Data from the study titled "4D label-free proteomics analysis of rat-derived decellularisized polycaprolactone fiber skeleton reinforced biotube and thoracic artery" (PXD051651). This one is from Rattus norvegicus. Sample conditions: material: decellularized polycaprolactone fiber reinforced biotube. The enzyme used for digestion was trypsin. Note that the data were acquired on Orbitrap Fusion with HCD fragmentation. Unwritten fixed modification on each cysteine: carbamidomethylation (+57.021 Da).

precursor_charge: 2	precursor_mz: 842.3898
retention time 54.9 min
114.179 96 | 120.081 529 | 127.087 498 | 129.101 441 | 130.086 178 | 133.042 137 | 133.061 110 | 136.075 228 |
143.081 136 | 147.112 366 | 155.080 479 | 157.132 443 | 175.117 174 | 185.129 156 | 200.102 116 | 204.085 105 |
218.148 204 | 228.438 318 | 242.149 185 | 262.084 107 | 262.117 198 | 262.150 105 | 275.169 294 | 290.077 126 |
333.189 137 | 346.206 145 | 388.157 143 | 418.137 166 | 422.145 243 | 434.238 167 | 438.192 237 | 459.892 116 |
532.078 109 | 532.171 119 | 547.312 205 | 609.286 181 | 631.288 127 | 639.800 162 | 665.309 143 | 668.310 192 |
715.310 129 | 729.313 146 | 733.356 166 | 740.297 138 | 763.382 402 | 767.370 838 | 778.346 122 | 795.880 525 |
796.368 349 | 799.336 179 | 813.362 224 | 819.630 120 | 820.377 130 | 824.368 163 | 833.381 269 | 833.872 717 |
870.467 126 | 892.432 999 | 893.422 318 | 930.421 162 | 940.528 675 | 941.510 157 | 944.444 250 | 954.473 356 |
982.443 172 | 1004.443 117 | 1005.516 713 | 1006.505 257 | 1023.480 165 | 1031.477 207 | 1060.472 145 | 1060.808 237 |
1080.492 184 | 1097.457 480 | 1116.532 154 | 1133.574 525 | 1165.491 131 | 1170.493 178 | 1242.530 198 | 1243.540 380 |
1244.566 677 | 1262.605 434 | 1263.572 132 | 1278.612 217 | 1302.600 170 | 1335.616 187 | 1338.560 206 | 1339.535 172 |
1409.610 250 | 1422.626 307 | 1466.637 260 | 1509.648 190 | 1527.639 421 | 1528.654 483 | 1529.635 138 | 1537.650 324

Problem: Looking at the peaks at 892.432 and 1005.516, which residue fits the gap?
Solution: Gap 113.084: leucine or isoleucine (L/I), residue mass 113.084.

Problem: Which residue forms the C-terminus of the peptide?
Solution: Arginine, symbol R.

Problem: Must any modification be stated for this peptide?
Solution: No modification to report.

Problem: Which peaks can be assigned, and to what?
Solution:
mz,ion
892.432,y8
833.872,precursor-NH3^2
1005.516,y9
120.081,Imm-F
1133.574,y10
1262.605,y11
763.382,y7
1422.626,b12
833.381,precursor-H2O^2
422.145,b3
547.312,y5
262.117,b2
1509.648,b13
175.117,y1
434.238,y4
418.137,int. CEQ
1116.532,y10-NH3
333.189,y3
133.042,Imm-C(cam)
262.150,y2

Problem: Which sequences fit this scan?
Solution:
- FNCEQLETDLTASR (confidence 0.90)